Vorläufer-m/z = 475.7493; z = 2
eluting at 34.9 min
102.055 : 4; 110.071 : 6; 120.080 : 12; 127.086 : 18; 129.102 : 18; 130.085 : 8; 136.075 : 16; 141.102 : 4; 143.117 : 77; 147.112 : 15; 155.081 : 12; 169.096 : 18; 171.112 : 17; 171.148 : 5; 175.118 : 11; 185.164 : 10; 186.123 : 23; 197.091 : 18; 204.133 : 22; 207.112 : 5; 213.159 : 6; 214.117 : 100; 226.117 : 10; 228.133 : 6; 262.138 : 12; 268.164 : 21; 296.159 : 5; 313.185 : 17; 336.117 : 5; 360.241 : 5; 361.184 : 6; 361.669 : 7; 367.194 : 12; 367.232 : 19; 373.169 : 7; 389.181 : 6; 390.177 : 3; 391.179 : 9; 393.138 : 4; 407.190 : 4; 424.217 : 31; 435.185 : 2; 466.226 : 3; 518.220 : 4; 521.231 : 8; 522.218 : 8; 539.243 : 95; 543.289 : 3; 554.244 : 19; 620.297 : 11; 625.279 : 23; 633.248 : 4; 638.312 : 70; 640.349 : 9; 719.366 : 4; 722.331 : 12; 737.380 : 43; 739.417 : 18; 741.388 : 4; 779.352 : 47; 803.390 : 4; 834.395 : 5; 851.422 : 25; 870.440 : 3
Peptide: VNVVN[Deamidated]GYGK [0.99]
Monoisotopic mass: 949.4869 Da
Mass error: -3.0 ppm
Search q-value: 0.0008
From protein: Dihydrolipoyl dehydrogenase (lpd, Q9KPF6)
Organism: Vibrio cholerae
Observed mass: 949.484 Da
Fragment annotation:
ion	m/z
y1	147.112
y2	204.133
y3	367.194
y4	424.217
y5	539.243
y6	638.312
y7	737.380
y8	851.422
b2	214.117
b3	313.185
y1-H2O	129.102
y1-NH3	130.085
y4-NH3	407.190
y5-NH3	522.218
y8-NH3	834.395
b2-NH3	197.091
b3-NH3	296.159
a2	186.123
int(N[Deamidated]GY)	336.117
int(N[Deamidated]GYG)	393.138
int(VN[Deamidated]GY)	435.185
imm Y	136.075

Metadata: Species of origin: Vibrio cholerae O1 biovar El Tor str. N16961. Sample conditions: material: cell lysate immunoprecipitate; genotype: wild type with SPA-tagged vcdP over-expression plasmid; treatment: anti-FLAG pull-down; medium: LB; time: mid-log phase. Digestion: trypsin. Data were collected with HCD fragmentation on Q Exactive Plus.